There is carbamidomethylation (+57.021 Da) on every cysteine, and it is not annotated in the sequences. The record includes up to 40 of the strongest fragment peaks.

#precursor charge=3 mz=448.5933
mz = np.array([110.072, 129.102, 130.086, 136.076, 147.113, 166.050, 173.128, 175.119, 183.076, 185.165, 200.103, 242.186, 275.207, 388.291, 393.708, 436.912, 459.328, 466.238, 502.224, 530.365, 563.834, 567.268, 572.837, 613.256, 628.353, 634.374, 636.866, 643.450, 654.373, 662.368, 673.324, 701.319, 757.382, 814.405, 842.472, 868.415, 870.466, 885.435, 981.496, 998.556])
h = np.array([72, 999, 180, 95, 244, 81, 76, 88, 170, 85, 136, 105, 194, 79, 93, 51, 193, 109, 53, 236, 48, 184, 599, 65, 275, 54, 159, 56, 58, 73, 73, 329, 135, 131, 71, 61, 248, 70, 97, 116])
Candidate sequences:
#1 AQSREQ(+0.98)LAALKK	0.95
Intensity explained: 70%; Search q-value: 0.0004; From protein: ATPase inhibitor, mitochondrial (ATP5IF1, Q9UII2); Position in protein: 61-72; Organism: Homo sapiens; Precursor neutral mass: 1342.758 Da
Ions assigned: 129.102 [y1-H2O]; 130.086 [y1-NH3]; 147.113 [y1]; 183.076 [b2-NH3]; 200.103 [b2]; 242.186 [int LK]; 275.207 [y2]; 388.291 [y3]; 459.328 [y4]; 502.224 [int SREQ(+0.98)]; 530.365 [y5]; 563.834 [y10-H2O 2+]; 572.837 [y10 2+]; 628.353 [y11-NH3 2+]; 636.866 [y11 2+]; 643.450 [y6]; 673.324 [a6]; 701.319 [b6]; 814.405 [b7]; 868.415 [b8-NH3]; 885.435 [b8]

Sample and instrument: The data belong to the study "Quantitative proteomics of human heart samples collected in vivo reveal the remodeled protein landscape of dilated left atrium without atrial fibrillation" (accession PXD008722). Biological source: Homo sapiens. The sample: material: right atrium biopsy; clinical group: mitral valve regurgitation; fraction: 10. Protease: trypsin. Peptides were fragmented with HCD and the spectra were recorded on Q Exactive.